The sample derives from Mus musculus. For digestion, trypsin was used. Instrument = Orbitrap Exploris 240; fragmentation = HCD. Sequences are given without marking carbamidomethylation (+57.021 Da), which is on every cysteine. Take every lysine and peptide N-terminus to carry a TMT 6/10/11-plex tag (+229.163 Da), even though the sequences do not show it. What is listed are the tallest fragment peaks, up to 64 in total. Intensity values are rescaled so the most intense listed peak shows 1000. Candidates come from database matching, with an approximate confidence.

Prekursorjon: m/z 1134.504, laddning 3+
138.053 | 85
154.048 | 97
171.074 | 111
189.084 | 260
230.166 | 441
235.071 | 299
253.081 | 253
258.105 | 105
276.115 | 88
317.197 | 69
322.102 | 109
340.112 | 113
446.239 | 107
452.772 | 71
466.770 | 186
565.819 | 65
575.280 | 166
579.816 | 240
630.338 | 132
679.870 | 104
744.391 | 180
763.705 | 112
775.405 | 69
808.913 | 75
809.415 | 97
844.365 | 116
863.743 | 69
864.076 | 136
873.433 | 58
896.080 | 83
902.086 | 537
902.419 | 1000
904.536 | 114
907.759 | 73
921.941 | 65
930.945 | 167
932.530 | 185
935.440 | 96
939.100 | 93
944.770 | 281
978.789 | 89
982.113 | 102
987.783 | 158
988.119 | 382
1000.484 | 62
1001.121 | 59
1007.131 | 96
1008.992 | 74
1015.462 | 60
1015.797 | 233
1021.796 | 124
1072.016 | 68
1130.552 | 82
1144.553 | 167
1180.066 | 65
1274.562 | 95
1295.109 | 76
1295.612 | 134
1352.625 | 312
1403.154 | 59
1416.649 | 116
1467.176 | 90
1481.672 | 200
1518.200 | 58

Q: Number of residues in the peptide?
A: 26 residues in total.

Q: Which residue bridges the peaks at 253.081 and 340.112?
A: Measured gap 87.031 versus residue mass 87.032: a match to serine (S).

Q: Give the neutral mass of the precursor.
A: Multiplying (m/z − 1.00728) by 3 gives a neutral mass of 3400.490 Da.

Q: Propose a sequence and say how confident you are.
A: {"SEEKPETVEEEDRAAEATEDQETSM[Oxidation]S": "98%"}

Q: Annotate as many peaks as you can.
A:
y2: 253.08
y3: 340.11
b1: 317.20
b2: 446.24
b3: 575.28
b4: 932.53
b4(2+): 466.77
b6(2+): 579.82
b7(2+): 630.34
b8(2+): 679.87
b9(2+): 744.39
b10(2+): 808.91
b11(2+): 873.43
b12(2+): 930.95
b13(2+): 1008.99
b16(2+): 1144.55
b17(2+): 1180.07
b19(2+): 1295.11
b20(2+): 1352.63
b21(2+): 1416.65
y2-CH4SO: 189.08
y2-H2O: 235.07
y3-CH4SO: 276.12
y3-H2O: 322.10
b12-H2O(2+): 921.94
b13-NH3(2+): 1000.48
a4: 904.54
intact tag: 230.17
b10(2+) isotope: 809.42
b19(2+) isotope: 1295.61

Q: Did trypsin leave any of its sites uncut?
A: After R13; 1 in total.